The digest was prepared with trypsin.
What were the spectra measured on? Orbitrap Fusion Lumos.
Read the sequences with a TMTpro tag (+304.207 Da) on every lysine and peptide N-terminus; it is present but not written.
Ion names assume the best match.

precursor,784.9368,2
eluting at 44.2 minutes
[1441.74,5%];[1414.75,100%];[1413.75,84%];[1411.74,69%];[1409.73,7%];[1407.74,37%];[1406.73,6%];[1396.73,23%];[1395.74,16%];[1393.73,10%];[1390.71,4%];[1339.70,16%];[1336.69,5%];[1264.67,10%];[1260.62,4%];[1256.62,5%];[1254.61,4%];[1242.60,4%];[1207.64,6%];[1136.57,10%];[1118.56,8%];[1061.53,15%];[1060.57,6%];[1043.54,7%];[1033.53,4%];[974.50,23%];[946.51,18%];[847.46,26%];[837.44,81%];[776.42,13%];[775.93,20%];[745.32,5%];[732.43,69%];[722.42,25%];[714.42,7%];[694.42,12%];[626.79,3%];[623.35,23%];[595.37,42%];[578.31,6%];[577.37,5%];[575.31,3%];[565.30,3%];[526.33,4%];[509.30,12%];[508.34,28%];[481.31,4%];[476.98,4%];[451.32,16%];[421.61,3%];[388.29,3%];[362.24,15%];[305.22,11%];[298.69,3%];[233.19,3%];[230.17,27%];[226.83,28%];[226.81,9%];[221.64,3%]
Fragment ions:
  837.44 b5
  732.43 y4
  595.37 y3
  508.34 y2
  847.46 y5
  722.42 b4
  623.35 b3
  974.50 b6
  775.93 precursor-H2O 2+
  451.32 y1
  1061.53 b7
  362.24 b1
  776.42 precursor-NH3 2+
  509.30 b2
  694.42 a4
  305.22 cleaved tag
  1118.56 b8
  714.42 y4-H2O
  1207.64 y8
  1060.57 y7
  577.37 y3-H2O
  1033.53 a7
  481.31 a2
First choice: GFNVDHSGK (very strong)
Mods: only the fixed ones | Molecular formula: C57[13C]14H111N15[15N]4O20 | Calculated mass: 1567.8604 Da | Bonds covered: 8 of 8 | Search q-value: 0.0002 | Precursor neutral mass: 1567.859 Da | Residues whose order the peaks leave open: none